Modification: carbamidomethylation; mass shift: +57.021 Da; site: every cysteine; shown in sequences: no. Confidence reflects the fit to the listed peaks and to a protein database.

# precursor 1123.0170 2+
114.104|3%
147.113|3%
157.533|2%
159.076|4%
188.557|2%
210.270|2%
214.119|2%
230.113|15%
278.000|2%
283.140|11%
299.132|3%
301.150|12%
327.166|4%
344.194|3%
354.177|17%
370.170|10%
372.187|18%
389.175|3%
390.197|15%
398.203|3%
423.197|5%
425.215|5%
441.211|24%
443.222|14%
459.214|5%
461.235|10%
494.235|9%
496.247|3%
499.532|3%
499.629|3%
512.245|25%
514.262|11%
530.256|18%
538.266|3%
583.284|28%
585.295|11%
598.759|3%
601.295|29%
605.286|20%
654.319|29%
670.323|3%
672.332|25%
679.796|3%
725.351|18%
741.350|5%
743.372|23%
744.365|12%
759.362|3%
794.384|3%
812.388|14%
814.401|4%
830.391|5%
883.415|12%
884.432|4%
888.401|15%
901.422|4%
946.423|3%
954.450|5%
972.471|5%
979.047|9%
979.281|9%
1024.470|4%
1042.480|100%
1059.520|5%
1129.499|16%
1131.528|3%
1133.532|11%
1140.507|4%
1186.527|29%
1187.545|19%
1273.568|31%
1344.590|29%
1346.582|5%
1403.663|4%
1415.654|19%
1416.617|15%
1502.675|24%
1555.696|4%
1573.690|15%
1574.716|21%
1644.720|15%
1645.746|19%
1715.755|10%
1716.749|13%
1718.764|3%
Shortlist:
1. SAAAASAAAASAASGSPGPGEGSAGGEK (99%)
Chemical formula: C89H145N29O39
Cleavages seen: 20 of 27
Protein match: Transcription intermediary factor 1-beta (TRIM28, Q13263)
Protein positions: 4-31
Organism: Homo sapiens
Neutral mass: 2244.019 Da
Order not fixed by the main ion series: S1-A2, P17-G18, P19-E21, G22-S23, G25-E27
Assignments: y12 at 1042.480, y15 at 1273.568, y16 at 1344.590, b9-H2O at 654.319, y14 at 1186.527, b8 at 601.295, b8-H2O at 583.284, b7-H2O at 512.245, b9 at 672.332, b6-H2O at 441.211, y18 at 1502.675, b10 at 743.372, y7 at 605.286, y17 at 1415.654, b7 at 530.256, b5 at 372.187, b10-H2O at 725.351, b5-H2O at 354.177, y13 at 1129.499, y19 at 1573.690, y4 at 390.197, b3 at 230.113, y20 at 1644.720, y10 at 888.401, y5-H2O at 443.222, b11-H2O at 812.388, y21 isotope at 1716.749, b12-H2O at 883.415, b4 at 301.150, b4-H2O at 283.140, y21 at 1715.755, y5 at 461.235, b11 at 830.391, b6 at 459.214, b13-H2O at 954.450, b14 at 1059.520, b13 at 972.471, y19-H2O at 1555.696, y12-H2O at 1024.470, b2 at 159.076, b12 at 901.422, y1 at 147.113, GSPG internal at 299.132, a5 at 344.194, AAA internal at 214.119

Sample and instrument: Sample from Homo sapiens. Sample conditions: method: Q Exactive, LC-MS/MS. Ions fragmented via HCD.